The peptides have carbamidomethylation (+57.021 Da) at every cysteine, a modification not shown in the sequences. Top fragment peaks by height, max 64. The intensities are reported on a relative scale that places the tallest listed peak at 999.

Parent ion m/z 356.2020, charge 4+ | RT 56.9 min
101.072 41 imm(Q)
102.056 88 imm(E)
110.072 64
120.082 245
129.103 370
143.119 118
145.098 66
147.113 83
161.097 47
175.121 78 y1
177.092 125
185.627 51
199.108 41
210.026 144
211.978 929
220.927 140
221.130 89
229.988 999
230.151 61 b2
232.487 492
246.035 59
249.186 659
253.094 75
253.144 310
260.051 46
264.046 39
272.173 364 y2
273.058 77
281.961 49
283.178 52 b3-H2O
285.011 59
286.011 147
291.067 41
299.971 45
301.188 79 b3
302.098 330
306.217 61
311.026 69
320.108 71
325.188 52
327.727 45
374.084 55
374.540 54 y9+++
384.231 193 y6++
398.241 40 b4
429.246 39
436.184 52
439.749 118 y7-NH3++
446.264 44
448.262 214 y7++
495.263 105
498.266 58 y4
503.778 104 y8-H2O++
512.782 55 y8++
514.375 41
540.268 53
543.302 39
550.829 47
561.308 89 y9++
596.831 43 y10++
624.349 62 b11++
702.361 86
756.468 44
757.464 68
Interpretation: TKAPEQIRPEPR, very high, 99%
Mods: none; Elemental formula: C61H104N20O19; Matched intensity: 21%; Cleavages seen: 8 of 11; Neutral mass: 1420.779 Da; Order not shown by the fragments: T1-K2, I7-R8, P9-E10

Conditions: Proteolytic enzyme: trypsin. Source instrument: Q Exactive.